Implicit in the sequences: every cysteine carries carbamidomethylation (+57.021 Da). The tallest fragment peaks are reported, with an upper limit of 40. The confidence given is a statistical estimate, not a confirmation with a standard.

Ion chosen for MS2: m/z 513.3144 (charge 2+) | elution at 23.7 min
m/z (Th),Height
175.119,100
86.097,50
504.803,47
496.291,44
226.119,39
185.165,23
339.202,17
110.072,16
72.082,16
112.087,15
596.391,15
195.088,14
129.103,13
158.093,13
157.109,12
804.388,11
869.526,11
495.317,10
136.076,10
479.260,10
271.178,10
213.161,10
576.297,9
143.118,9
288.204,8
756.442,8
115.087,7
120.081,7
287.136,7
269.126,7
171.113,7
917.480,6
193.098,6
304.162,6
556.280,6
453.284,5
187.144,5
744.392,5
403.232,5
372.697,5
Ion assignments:
y1 175.119
y7 756.442
y8 869.526
b5 596.391
y1-H2O 157.109
y1-NH3 158.093
prec-NH3++ 504.803
internal LV-CO 185.165
internal LV 213.161
Imm-V 72.082
Imm-L/I 86.097
Imm-R-NH3 112.087
Candidate sequences:
1. RLLVNPTGR, 99%
Molecular formula: C44H80N16O12 | Monoisotopic mass: 1024.6142 Da | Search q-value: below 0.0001 | Precursor neutral mass: 1024.614 Da

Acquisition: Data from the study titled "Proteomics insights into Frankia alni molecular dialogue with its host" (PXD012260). Species of origin: Frankia alni ACN14a. Proteins briefly run into SDS-PAGE, excised as a single band, trypsin-digested; peptides analysed by nanoLC-MS/MS on a Q Exactive HF. Sample details: strain: ACN14a. Cleavage enzyme: trypsin.